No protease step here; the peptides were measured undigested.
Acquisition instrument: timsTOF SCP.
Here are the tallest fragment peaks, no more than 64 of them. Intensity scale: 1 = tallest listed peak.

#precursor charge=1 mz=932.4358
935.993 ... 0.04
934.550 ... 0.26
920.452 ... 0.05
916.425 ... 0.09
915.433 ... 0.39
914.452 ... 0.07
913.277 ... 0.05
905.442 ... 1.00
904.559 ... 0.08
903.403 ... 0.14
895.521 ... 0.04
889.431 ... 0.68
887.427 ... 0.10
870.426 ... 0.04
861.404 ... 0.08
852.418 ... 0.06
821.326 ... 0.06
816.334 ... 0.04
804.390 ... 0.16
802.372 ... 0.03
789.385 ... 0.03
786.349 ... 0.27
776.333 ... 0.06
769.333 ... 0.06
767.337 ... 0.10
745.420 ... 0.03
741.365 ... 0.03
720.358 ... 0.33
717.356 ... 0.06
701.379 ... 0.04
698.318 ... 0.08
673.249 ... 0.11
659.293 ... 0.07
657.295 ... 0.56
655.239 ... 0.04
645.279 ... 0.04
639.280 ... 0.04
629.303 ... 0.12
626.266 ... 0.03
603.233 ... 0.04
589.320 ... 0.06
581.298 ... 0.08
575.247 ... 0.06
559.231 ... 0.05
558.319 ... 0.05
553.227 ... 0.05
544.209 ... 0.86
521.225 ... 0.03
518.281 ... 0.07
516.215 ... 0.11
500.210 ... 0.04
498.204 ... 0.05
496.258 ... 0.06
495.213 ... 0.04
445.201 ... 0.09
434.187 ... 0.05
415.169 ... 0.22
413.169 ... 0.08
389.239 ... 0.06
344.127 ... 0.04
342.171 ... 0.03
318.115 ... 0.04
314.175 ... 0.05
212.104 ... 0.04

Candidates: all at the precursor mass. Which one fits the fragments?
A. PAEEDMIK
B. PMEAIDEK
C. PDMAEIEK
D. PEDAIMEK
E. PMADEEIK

Result: C, PDMAEIEK. Matched ions (b and y): 2 for A, 2 for B, 9 for C, 3 for D and 6 for E.

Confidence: 0.99
Peaks accounted for: y3 (389.239), y4 (518.281), y5 (589.320), y6 (720.358), b3 (344.127), b4 (415.169), b5 (544.209), b6 (657.295), b7 (786.349), b6-H2O (639.280), a5 (516.215), a6 (629.303), prec-NH3 (915.433), internal-AEI (314.175), internal-DMA (318.115), prec-NH3+i (916.425)